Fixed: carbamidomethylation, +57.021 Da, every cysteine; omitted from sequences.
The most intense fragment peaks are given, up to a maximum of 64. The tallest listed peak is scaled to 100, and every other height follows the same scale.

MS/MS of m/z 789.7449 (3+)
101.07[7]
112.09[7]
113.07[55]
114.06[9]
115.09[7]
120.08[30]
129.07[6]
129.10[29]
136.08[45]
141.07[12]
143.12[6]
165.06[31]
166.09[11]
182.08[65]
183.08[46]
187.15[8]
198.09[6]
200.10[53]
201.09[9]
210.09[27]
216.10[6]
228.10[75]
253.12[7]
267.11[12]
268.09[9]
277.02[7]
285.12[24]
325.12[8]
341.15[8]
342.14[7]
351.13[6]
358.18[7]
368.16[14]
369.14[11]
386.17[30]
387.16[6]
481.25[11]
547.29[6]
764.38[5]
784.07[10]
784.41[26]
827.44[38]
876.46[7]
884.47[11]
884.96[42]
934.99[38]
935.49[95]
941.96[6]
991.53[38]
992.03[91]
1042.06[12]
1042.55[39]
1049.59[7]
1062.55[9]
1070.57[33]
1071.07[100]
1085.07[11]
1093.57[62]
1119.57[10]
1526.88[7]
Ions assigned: Q immonium (101.07), R-17 immonium (112.09), a1 (113.07), F immonium (120.08), Y immonium (136.08), b1 (141.07), y1 (182.08), TN-18 internal (198.09), a2 (200.10), b2-18 (210.09), TN internal (216.10), b2 (228.10), b3-18 (267.11), b3-17 (268.09), b3 (285.12), a4 (358.18), b4-18 (368.16), b4-17 (369.14), b4 (386.17), b5-18 (481.25), y10(2+) (547.29), precursor-17(3+) (784.07), precursor-17(3+) M+1 (784.41), y15(2+) (827.44), y16(2+) (884.47), y17(2+) (934.99), y18(2+) (991.53), y19(2+) (1042.06), y20(2+) (1070.57), b21-17(2+) (1085.07), y10 (1093.57)
Putative IDs:
1. (+26.02)-NSGTLTNGVRTFPSVRQSSGLY - low

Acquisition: Source organism: Oryctolagus sp. 'Rabbit_OD'. Experimental condition: material: purified SUMO-remnant antibody; treatment: cross-linked with NQTGG peptide (DSS). Cleaved with chymotrypsin.